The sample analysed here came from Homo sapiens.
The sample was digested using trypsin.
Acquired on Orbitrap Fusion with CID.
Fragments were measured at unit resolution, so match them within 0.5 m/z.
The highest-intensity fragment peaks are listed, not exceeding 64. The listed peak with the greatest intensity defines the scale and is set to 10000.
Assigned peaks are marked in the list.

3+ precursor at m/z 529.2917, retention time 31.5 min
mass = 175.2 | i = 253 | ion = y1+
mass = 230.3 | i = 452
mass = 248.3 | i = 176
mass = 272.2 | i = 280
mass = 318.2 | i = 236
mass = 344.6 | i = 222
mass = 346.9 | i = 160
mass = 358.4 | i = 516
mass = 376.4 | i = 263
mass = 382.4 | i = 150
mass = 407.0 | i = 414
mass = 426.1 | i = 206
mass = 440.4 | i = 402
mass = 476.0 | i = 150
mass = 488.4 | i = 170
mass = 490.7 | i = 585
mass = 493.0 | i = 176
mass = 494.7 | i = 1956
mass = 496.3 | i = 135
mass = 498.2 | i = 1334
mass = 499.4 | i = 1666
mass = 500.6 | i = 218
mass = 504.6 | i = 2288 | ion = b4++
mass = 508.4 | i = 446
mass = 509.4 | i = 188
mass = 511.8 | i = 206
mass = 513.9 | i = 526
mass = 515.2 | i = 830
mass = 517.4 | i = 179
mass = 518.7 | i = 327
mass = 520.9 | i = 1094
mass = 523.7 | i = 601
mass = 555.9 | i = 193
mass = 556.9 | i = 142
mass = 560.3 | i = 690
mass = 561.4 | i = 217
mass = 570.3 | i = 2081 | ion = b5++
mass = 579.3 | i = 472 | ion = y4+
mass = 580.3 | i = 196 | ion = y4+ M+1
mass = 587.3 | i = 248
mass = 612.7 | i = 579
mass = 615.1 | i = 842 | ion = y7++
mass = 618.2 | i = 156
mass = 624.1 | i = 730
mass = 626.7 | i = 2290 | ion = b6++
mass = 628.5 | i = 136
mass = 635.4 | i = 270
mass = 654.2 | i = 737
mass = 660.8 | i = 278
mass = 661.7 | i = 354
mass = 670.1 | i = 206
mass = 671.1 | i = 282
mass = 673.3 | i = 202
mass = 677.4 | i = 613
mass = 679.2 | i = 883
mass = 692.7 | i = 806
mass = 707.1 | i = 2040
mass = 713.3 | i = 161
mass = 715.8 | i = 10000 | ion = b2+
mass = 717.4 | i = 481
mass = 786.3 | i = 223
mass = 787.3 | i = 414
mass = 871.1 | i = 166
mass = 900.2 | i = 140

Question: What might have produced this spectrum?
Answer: [TMT6plex]-QK[TMT6plex]YEMLC[Carbamidomethyl]R, probable

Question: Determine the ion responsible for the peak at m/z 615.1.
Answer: m/z 615.1 represents y7++, namely the last 7 residues (KYEMLCR), charge 2+.

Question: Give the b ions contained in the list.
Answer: b2, b4, b5 and b6.